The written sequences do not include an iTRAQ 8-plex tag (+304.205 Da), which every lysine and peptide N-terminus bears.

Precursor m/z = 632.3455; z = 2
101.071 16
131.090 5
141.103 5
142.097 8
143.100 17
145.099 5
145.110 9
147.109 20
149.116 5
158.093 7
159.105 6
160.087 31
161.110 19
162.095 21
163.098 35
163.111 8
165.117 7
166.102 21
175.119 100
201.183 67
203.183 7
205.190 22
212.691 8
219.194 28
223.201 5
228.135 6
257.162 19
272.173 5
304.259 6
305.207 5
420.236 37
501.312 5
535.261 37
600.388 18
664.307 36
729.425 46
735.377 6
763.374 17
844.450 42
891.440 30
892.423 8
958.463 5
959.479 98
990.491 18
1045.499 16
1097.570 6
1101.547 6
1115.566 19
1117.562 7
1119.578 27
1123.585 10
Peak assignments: 175.119 is y(1), 501.312 is y(4), 600.388 is y(5), 729.425 is y(6), 844.450 is y(7), 420.236 is b(1), 535.261 is b(2), 664.307 is b(3), 763.374 is b(4), 891.440 is b(5), 990.491 is b(6), 158.093 is y(1)-NH3, 257.162 is y(2)-NH3, 735.377 is a(4), 228.135 is VQ internal, 101.071 is imm Q
Possible sequences: {"DDEVQVVR": "99%"}
Molecular formula: C46[13C]7H90N15[15N]O19 | Theoretical neutral mass: 1262.6773 Da | Precursor mass error: -0.7 ppm | Intensity explained: 43% | Bonds covered: 7 of 7 | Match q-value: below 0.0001 | From protein: Ribosomal protein L26 (A0A3Q1FDD3) | Location: 110-117 | Precursor neutral mass: 1262.676 Da | Order taken from the database: none

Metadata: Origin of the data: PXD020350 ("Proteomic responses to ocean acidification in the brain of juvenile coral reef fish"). Sampled organism(s): Acanthochromis polyacanthus. Conditions of this sample: material: whole brain; time: juvenile, 5 weeks old; extract: protein, tryptic peptides, SCX fractionated; mixed channels: control and elevated CO2 (short-term, long-term, inter-generational) for sensitive and tolerant parental phenotypes. Proteins were subjected to digestion with trypsin. The experiment used Q Exactive HF as its mass spectrometer.